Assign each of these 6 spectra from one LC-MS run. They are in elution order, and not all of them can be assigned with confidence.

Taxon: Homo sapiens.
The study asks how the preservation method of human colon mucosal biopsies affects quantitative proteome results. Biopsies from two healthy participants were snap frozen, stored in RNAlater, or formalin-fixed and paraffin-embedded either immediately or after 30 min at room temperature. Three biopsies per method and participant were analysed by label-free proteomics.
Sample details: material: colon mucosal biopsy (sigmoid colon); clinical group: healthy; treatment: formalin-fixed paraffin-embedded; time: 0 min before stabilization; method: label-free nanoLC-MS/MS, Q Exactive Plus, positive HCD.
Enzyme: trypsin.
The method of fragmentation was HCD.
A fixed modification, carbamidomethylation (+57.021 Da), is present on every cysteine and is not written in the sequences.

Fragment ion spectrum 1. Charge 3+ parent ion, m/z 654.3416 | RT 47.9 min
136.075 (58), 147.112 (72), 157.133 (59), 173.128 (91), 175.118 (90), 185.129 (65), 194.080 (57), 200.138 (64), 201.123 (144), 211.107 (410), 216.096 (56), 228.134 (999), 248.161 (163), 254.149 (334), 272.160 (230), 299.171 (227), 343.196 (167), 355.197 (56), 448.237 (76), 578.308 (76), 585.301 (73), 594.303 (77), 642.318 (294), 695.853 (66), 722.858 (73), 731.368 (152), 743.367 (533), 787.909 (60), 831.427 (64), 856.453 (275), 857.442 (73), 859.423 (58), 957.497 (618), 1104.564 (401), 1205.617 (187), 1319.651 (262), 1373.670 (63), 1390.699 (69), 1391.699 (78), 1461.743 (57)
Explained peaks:
147.112	y(1)
248.161	y(2)
448.237	y(4)
585.301	y(5)
642.318	y(6)
743.367	y(7)
957.497	y(9)
1205.617	y(11)
1319.651	y(12)
1390.699	y(13)
695.853	y(13)(2+)
1461.743	y(14)
731.368	y(14)(2+)
787.909	y(15)(2+)
831.427	y(16)(2+)
228.134	b(2)
299.171	b(3)
856.453	b(9)
1104.564	b(11)
594.303	y(11)-H2O(2+)
1373.670	y(13)-NH3
722.858	y(14)-NH3(2+)
211.107	b(2)-NH3
200.138	a(2)
157.133	internal-LA-CO
173.128	internal-SL-CO
185.129	internal-LA
201.123	internal-SL
216.096	internal-NT
254.149	internal-ASL-H2O
272.160	internal-ASL
343.196	internal-ASLA
1391.699	y(13)+i
Peptide: VQASLAANTFTITGHAETK with an M+1 precursor (confidence 90%)
Mods: none | Elemental formula: C85H138N24O29 | Monoisotopic mass: 1959.0062 Da | Source protein: Transcription factor BTF3 (BTF3, P20290)

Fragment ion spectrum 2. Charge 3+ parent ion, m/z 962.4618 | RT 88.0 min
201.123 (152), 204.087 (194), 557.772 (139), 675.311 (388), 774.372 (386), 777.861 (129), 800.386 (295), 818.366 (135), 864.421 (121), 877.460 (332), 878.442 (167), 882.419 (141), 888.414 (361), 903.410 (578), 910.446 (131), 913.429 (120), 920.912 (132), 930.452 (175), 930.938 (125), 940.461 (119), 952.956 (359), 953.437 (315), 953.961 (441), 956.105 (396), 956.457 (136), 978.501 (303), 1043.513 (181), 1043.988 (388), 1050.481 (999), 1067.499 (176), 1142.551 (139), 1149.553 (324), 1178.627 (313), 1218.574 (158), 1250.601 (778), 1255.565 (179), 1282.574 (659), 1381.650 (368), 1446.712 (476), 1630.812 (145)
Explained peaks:
675.311	y(5)
774.372	y(6)
903.410	y(7)
1050.481	y(8)
1149.553	y(9)
1250.601	y(10)
1446.712	y(12)
1630.812	y(14)
1043.513	y(18)(2+)
800.386	b(7)
1255.565	b(11)
956.457	parent-H2O(3+)
201.123	internal-VT
Peptide: VKDIN[Deamidated]DNPPTCPSPVTVFEVQENER (confidence 50%); or VKDINDN[Deamidated]PPTCPSPVTVFEVQENER (confidence 40%)
Source protein: Cadherin-17 (CDH17, Q12864)

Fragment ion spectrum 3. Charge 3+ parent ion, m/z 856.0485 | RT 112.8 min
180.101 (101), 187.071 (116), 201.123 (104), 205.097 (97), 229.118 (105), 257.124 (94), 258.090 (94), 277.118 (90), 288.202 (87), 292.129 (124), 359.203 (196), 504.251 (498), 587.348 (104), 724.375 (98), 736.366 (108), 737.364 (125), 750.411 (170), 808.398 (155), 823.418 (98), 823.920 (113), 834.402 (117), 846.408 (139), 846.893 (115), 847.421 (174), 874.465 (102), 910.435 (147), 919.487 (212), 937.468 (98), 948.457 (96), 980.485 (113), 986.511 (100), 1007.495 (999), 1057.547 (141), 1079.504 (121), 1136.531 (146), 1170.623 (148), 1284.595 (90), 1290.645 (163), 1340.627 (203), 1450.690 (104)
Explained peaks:
288.202	y(2)
587.348	y(5)
750.411	y(6)
910.435	y(7)
1007.495	y(8)
504.251	y(8)(2+)
1136.531	y(9)
1340.627	y(11)
292.129	b(2)
Peptide: YQYGGNQEGEVGFEPCYAEVLR with an M+1 precursor (confidence 70%); or YQYGGN[Deamidated]QEGEVGFEPCYAEVLR (confidence 10%); or YQYGGNQ[Deamidated]EGEVGFEPCYAEVLR (confidence 10%)
Source protein: Nucleoside diphosphate phosphatase ENTPD5 (ENTPD5, O75356)

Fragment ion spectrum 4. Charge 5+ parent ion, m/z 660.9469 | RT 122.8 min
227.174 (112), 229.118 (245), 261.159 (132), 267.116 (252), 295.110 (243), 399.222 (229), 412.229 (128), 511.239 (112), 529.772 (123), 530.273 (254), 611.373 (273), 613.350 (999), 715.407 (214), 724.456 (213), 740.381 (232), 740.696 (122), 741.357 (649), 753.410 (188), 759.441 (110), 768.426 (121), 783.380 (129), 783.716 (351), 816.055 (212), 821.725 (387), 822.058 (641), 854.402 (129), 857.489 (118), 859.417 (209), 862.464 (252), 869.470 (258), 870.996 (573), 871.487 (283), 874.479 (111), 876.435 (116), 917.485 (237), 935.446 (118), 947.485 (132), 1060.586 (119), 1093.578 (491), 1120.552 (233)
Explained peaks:
412.229	y(3)
917.485	y(8)
741.357	y(13)(2+)
783.380	y(20)(3+)
821.725	y(21)(3+)
859.417	y(22)(3+)
935.446	y(24)(3+)
611.373	b(6)
724.456	b(7)
399.222	internal-GILD
783.716	y(20)(3+)+i
822.058	y(21)(3+)+i
Peptide: LVGILDILDEENRLPQPSDQHFTSAVHQK with an M+1 precursor (confidence 85%)
Mods: none | Elemental formula: C145H231N41O47 | Monoisotopic mass: 3298.6946 Da | Source protein: Unconventional myosin-VI (MYO6, Q9UM54)

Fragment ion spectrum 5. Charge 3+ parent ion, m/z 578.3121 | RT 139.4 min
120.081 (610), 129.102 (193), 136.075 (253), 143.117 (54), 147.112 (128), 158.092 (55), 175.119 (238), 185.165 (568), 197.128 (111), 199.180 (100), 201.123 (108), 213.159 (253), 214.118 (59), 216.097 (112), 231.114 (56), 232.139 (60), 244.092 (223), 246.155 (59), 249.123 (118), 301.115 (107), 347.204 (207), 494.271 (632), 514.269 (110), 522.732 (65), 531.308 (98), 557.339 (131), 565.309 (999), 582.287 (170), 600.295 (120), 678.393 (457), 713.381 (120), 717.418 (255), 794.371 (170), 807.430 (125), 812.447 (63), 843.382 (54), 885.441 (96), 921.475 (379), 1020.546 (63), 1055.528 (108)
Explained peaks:
175.119	y(1)
246.155	y(2)
347.204	y(3)
494.271	y(4)
565.309	y(5)
678.393	y(6)
807.430	y(7)
921.475	y(8)
1020.546	y(9)
213.159	b(2)
600.295	b(6)
713.381	b(7)
812.447	b(8)
1055.528	b(10)
158.092	y(1)-NH3
582.287	b(6)-H2O
185.165	a(2)
201.123	internal-SL
214.118	internal-VN
216.097	internal-QS
231.114	internal-FT-H2O
244.092	internal-N[Deamidated]Q
249.123	internal-FT
301.115	internal-GN[Deamidated]Q
120.081	imm F
Peptide: VIGN[Deamidated]QSLVNELAFTAR (confidence 60%); or VIGNQ[Deamidated]SLVNELAFTAR (confidence 35%)
Source protein: Delta(3,5)-Delta(2,4)-dienoyl-CoA isomerase, mitochondrial (ECH1, Q13011)

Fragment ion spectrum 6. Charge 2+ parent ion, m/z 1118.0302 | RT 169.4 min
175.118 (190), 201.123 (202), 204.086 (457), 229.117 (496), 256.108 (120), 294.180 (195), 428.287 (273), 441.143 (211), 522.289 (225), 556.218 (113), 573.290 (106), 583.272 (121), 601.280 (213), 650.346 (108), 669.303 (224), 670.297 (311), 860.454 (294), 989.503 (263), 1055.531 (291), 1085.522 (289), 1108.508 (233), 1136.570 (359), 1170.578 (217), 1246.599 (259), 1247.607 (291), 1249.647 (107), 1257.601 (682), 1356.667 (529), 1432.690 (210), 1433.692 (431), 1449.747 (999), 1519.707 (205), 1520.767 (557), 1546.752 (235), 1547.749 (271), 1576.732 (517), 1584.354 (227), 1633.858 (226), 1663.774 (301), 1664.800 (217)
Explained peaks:
294.180	y(2)
522.289	y(4)
650.346	y(5)
1055.531	y(8)
1170.578	y(9)
1257.601	y(10)
1356.667	y(11)
1519.707	y(12)
1576.732	y(13)
1663.774	y(14)
229.117	b(2)
201.123	a(2)
1108.508	parent-H2O(2+)
Peptide: IDIDNSGYVSDYELQDLFK with an M+1 precursor (confidence 90%)
Mods: none | Elemental formula: C100H148N22O36 | Monoisotopic mass: 2233.0427 Da | Source protein: Plastin-1 (PLS1, Q14651)